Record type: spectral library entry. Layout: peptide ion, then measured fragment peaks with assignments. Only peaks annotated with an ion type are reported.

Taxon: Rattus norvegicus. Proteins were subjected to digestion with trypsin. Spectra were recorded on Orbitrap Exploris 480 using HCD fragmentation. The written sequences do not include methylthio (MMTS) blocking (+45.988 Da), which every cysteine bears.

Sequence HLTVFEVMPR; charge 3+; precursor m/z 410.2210
110.071 16 imm(H)
112.087 2 imm(R-NH3)
120.081 100 imm(F)
136.590 2 y2++
158.093 2 y1-NH3
173.129 5 internal TV-CO
175.119 18 y1
183.113 3 internal TV-H2O
187.144 1 internal LT-CO
201.123 5 internal TV
202.110 2 y3++
215.139 1 internal LT
223.155 7 a2
249.124 5 internal FE-CO
251.150 23 b2
254.160 1 y2-H2O
255.145 13 y2-NH3
272.172 38 y2
277.118 5 internal FE
334.189 8 b3-H2O
352.198 14 b3
386.187 3 y3-NH3
403.212 33 y3
423.275 3 a4
433.255 20 b4-H2O
451.266 28 b4
502.280 48 y4
570.343 4 a5
580.323 3 b5-H2O
598.334 14 b5
613.312 15 y5-H2O
631.323 24 y5
709.367 3 b6-H2O
727.376 13 b6
778.397 2 y6
826.444 2 b7
Probability correct: 99%

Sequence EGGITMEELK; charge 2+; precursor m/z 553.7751
129.102 28 y1-H2O
130.086 18 y1-NH3
147.113 49 y1
159.077 9 a2
169.061 13 b2-H2O
187.071 8 b2
216.098 6 a3
228.135 13 internal GGI
244.091 13 b3
260.197 38 y2
329.182 7 internal GGIT
371.229 8 y3-H2O
390.135 6 internal MEE
423.231 42 y7-H2O++
440.212 17 b5-H2O
491.182 9 internal TMEE
518.286 20 y4
544.779 5 parent-H2O++
649.317 30 y5
732.360 16 y6-H2O
750.369 100 y6
845.458 10 y7-H2O
846.434 45 y7-NH3
863.465 58 y7
920.475 11 y8
977.508 8 y9
Probability correct: 99%

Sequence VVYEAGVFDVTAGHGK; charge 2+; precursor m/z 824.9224
110.074 3 imm(H)
171.149 50 a2
199.144 52 b2
204.134 9 y2
235.144 4 internal VY-CO
263.138 7 internal VY
265.118 14 internal YE-CO
293.113 36 internal YE
341.193 11 y3
357.178 6 internal EAGV
362.208 21 b3
364.150 23 internal YEA
392.182 10 internal VYE
398.216 15 y4
421.172 6 internal YEAG
466.239 3 y9++
469.252 13 y5
491.252 19 b4
534.294 5 a5
544.281 3 y11++
562.288 8 b5
570.299 22 y6
579.799 12 y12++
591.315 6 a6
601.293 2 b6-H2O
619.308 20 b6
635.319 3 y13-H2O++
644.321 5 y13++
669.368 18 y7
690.381 3 a7
716.842 3 y14-H2O++
718.379 9 b7
725.851 29 y14++
766.382 4 y8-H2O
775.384 4 y15++
784.394 29 y8
815.908 4 parent-H2O++
913.450 6 y9-H2O
931.463 99 y9
980.474 2 b9
1030.531 23 y10
1069.541 6 y11-H2O
1087.553 100 y11
1140.572 4 y12-H2O
1158.589 73 y12
1269.621 6 y13-H2O
1287.635 33 y13
1432.679 2 y14-H2O
1445.701 2 b14
1450.697 40 y14
Probability correct: 99%